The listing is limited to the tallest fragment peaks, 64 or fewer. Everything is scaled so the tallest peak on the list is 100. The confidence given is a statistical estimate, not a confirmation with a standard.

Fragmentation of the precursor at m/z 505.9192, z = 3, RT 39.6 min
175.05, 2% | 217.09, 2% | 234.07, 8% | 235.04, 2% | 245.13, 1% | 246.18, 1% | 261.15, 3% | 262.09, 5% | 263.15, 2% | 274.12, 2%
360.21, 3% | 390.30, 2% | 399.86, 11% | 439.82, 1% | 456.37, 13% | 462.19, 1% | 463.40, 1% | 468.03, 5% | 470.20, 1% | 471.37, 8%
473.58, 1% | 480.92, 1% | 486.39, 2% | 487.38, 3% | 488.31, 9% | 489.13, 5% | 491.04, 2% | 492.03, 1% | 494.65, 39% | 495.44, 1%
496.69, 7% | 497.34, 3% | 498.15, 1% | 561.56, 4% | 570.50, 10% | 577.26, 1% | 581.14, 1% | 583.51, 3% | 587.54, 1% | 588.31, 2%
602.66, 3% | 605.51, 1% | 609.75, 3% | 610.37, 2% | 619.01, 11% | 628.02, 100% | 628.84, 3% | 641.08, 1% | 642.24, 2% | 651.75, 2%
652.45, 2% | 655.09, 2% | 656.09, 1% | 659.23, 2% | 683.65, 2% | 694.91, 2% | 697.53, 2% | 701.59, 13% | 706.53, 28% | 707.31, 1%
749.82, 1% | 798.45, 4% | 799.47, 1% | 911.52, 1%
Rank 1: NFDEVIGQDHITK, firm
Molecular formula: C66H102N18O23
Precursor error: -0.5 ppm
Matched intensity: 53%
Bonds covered: 5 of 12
Observed mass: 1514.736 Da
Stretches of unproven order: E4-V5, G7-K13
Peaks accounted for:
* 234.07 = a2
* 262.09 = b2
* 399.86 = y7^2+
* 456.37 = y8^2+
* 468.03 = y12^3+
* 488.31 = b4-18
* 570.50 = y10^2+
* 619.01 = y11-18^2+
* 628.02 = y11^2+
* 701.59 = y12^2+
* 798.45 = y7
* 799.47 = y7 iso1

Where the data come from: The sample: run type: fraction series; organism: Methanosaeta and Candidatus Velamenicoccus archaeovorus (enrichment culture); material: cells; medium: methanogenic medium with limonene as carbon source; extract: 10 000 S pellet (10kS cells); fraction: gel slice 02. Enzyme: trypsin. Fragment spectra were generated by CID and measured on LTQ Orbitrap Velos. Fragment masses are of low resolution, good to about 0.5 m/z.